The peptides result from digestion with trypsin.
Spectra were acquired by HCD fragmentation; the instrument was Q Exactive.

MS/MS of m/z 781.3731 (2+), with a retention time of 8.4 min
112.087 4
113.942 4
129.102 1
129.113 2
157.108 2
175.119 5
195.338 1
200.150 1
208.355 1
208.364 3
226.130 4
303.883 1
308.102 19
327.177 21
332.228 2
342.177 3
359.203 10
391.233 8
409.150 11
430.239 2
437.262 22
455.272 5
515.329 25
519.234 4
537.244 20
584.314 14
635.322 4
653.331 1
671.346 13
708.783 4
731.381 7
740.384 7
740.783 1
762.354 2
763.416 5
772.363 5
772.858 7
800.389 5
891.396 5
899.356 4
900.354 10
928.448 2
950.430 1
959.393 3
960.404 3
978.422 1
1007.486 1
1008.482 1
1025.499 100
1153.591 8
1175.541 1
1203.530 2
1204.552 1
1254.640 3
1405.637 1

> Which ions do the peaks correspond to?
y10: 1025.499
y7-H2O 2+: 327.177
b4: 537.244
b2: 308.102
y6: 584.314
y7: 671.346
b3: 409.150
y3: 359.203
y11: 1153.591
parent-NH3 2+: 772.858
y8: 800.389
parent-H2O 2+: 772.363
y1: 175.119
b7: 891.396
imm(R-NH3): 112.087
b4-H2O: 519.234
y12: 1254.640
y3-NH3: 342.177
b11: 1203.530
y9: 928.448
b6: 762.354
imm(R): 129.113
y4: 430.239
y1-H2O: 157.108
y10-NH3: 1008.482
y7-H2O: 653.331
y10-H2O: 1007.486
a8: 950.430
a11: 1175.541
b8: 978.422

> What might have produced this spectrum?
  FC(+57.02)TKPQESPGAPSR [confident, 99%]

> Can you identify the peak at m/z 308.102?
What appears at m/z 308.102 is b2, namely the first 2 residues (FC), charge 1+.

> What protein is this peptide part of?
Protein FAM162A (FAM162A, Q96A26), residues 40 to 53.